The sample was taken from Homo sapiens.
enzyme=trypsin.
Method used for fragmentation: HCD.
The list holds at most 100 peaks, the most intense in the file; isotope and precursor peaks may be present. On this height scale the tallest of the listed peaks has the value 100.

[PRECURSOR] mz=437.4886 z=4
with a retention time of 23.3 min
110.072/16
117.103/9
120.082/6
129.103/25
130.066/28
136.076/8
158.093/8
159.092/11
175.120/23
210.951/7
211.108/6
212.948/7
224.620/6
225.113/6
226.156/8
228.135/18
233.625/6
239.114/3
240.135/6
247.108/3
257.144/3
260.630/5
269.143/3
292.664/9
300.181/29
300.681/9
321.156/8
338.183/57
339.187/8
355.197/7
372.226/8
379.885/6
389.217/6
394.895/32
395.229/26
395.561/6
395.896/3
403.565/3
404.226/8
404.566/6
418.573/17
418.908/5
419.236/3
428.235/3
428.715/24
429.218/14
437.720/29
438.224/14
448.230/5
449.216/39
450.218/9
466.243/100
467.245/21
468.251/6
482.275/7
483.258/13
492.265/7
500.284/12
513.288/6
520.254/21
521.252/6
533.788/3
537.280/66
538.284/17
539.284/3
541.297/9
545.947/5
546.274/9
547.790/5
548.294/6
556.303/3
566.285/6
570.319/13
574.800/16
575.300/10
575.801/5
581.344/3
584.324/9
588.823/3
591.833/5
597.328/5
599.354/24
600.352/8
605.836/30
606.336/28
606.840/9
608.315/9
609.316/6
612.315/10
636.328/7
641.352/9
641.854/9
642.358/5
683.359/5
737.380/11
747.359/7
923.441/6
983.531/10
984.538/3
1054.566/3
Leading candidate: VQKKDPKEWAAQYR, confident, 99%
Mods: none | Calculated mass: 1745.9213 Da | Mass error: +2.3 ppm | Share of listed intensity explained: 61% | Taxon: Homo sapiens | Order not shown by the fragments: V1-Q2, K3-D5, P6-K7, E8-W9
Matched peaks:
mz,ion
136.08,imm(Y)
158.09,y1-NH3
159.09,imm(W)
175.12,y1
211.11,b2-NH3
225.11,y3-NH3++
226.16,int. PK
228.14,b2
233.63,y3++
260.63,y4-NH3++
269.14,y4++
300.18,b5++
300.68,b5++ iso1
321.16,y2-NH3
338.18,y2
339.19,y2 iso1
355.20,int. PKE
372.23,int. KKD
404.23,b10+++
448.23,y3-H2O
449.22,y3-NH3
450.22,y3-NH3 iso1
466.24,y3
467.25,y3 iso1
468.25,y3 iso2
500.28,int. QKKD
520.25,y4-NH3
537.28,y4
538.28,y4 iso1
539.28,y4 iso2
566.29,y9-NH3++
570.32,b9++
574.80,y9++
575.30,y9++ iso1
575.80,y9++ iso2
581.34,b5-H2O
597.33,b10-NH3++
599.35,b5
600.35,b5 iso1
605.84,b10++
606.34,b10++ iso1
606.84,b10++ iso2
608.32,y5
609.32,y5 iso1
612.32,int. PKEWA
641.35,b11++
641.85,b11++ iso1
642.36,b11++ iso2
923.44,y7